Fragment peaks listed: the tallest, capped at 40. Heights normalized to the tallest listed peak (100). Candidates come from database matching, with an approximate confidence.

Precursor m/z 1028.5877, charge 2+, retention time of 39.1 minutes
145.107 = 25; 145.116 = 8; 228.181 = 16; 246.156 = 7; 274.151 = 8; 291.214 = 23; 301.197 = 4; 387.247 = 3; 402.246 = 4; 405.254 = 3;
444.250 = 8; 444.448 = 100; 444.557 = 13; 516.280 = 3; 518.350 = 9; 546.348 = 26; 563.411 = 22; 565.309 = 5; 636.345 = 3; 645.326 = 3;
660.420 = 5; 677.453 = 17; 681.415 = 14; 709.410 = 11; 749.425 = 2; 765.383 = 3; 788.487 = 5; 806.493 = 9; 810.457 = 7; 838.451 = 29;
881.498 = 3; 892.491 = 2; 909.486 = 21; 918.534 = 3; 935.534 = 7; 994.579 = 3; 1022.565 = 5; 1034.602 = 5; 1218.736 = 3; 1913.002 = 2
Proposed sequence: (+144.10)-EK(+144.10)YEAIVEENK(+144.10)K(+144.10) [very strong]
Molecular formula: C81[13C]12H154N20[15N]4O27
Theoretical neutral mass: 2055.1699 Da
Bonds covered: 11 of 11
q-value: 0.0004
Observed mass: 2055.161 Da
Stretches of unproven order: none
Ion assignments:
m/z 838.451: b4
m/z 546.348: b2
m/z 145.107: whole tag
m/z 291.214: y1
m/z 563.411: y2
m/z 909.486: b5
m/z 677.453: y3
m/z 681.415: a3
m/z 709.410: b3
m/z 806.493: y4
m/z 518.350: a2
m/z 274.151: b1
m/z 246.156: a1
m/z 935.534: y5
m/z 810.457: a4
m/z 788.487: y4-H2O
m/z 660.420: y3-NH3
m/z 565.309: K(+144.10)YE internal
m/z 1034.602: y6
m/z 1022.565: b6
m/z 387.247: NK(+144.10) internal
m/z 636.345: K(+144.10)YEA internal
m/z 881.498: a5
m/z 645.326: EENK(+144.10) internal
m/z 1218.736: y8
m/z 994.579: a6
m/z 516.280: ENK(+144.10) internal

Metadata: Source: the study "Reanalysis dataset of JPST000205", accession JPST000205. Organism of origin: Homo sapiens. Conditions of this sample: strain: HCT116; material: cells; health: colorectal cancer; itraq mix: metastatic clone (116, 117) vs non-metastatic parent clone (114, 115). The digesting enzyme was trypsin. The peptides were measured on LTQ Orbitrap Velos.